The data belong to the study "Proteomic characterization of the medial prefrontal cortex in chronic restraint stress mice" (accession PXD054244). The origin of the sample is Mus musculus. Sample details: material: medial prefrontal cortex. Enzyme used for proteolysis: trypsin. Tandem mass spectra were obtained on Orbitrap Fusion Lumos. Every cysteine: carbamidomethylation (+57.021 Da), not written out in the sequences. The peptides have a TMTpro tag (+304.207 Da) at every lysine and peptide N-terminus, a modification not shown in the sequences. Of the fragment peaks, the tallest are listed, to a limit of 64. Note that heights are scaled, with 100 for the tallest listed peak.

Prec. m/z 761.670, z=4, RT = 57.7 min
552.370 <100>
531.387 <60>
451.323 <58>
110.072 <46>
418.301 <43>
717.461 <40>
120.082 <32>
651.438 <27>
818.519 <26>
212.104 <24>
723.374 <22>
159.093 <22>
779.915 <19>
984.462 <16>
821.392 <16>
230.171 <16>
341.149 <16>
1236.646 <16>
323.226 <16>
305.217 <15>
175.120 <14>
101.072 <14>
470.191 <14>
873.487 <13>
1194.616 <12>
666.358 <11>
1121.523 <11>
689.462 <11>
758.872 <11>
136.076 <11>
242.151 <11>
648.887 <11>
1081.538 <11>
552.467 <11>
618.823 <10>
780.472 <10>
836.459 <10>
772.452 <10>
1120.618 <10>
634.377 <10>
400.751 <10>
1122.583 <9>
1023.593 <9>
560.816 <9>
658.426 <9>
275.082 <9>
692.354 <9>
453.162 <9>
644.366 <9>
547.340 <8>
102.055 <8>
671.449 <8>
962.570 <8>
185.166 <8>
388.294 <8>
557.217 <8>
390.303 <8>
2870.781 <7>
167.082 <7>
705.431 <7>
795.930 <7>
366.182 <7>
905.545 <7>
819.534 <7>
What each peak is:
451.323 y1 +K
552.370 y2 +T
651.438 y3 +V
780.472 y4 +E
1120.618 y7 +PNE
560.816 y7 2+
418.301 b1 +I
531.387 b2 +I
717.461 b3 +W
818.519 b4 +T
905.545 b5 +S
962.570 b6 +G
1122.583 b7 +C
1236.646 b9 +GG
390.303 a1
689.462 a3
212.104 int. PN
242.151 int. LQ
275.082 int. GCG
341.149 int. PNE
470.191 int. PNEE
101.072 imm(Q)
102.055 imm(E)
120.082 imm(F)
159.093 imm(W)
305.217 whole tag
Hits:
1) IIWTSGCGGLQLVFSPNEEVTK, probability 99%
Calculated mass: 3042.6345 Da
Intensity explained: 58%
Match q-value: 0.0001
Source protein: Ubiquitin carboxyl-terminal hydrolase 9X (Usp9x, P70398)
Protein positions: 1245-1266
Order not shown by the fragments: L10-S15, P16-E18